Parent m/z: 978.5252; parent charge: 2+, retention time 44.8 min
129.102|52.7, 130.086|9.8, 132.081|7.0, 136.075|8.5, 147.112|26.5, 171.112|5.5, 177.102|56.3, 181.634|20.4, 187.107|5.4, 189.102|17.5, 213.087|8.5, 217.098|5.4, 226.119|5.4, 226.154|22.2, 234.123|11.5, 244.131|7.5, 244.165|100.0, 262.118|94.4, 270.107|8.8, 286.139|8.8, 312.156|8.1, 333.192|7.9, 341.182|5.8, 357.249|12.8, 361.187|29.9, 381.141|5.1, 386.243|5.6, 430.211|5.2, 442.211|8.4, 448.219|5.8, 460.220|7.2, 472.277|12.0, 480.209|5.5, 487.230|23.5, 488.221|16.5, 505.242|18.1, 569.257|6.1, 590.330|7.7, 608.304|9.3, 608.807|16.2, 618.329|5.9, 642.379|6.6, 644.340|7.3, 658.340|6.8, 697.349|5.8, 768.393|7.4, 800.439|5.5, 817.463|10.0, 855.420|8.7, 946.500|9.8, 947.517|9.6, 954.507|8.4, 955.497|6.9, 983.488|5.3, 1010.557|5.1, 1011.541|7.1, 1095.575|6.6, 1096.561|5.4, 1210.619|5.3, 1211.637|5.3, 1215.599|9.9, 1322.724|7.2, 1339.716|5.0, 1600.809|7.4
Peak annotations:
y1 +K: 147.112
y2 +P: 244.165
y3 +L: 357.249
y4 +D: 472.277
y6 +AV: 642.379
y10: 1010.557
y12 +AE: 1210.619
b2 +(+57.02)-FG: 262.118
b3 +V: 361.187
b4 +S: 448.219
b5 +G: 505.242
b6 +I: 618.329
b8 +KA: 817.463
b9 +E: 946.500
b12 +GPD: 1215.599
b12²⁺: 608.304
y1-H2O: 129.102
y1-NH3: 130.086
y2-H2O: 226.154
b4-H2O: 430.211
b5-H2O: 487.230
b8-NH3: 800.439
a1: 177.102
a2: 234.123
a3: 333.192
a6: 590.330
internal-GI: 171.112
internal-VS: 187.107
internal-PD: 213.087
internal-GVS-H2O: 226.119
internal-GVS: 244.131
internal-GPD: 270.107
internal-DVA: 286.139
internal-PDV: 312.156
Rank 1: (+57.02)-FGVSGIKAEGPDVAVDLPK, probability 70%
Measured neutral mass: 1955.036 Da

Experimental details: Derived from Mus musculus. Recorded for this sample: material: keratinocytes; genotype: Cre-inducible TurboID-MAP3K1 transgenic. Proteolysis: trypsin. Setup: Orbitrap Eclipse, HCD.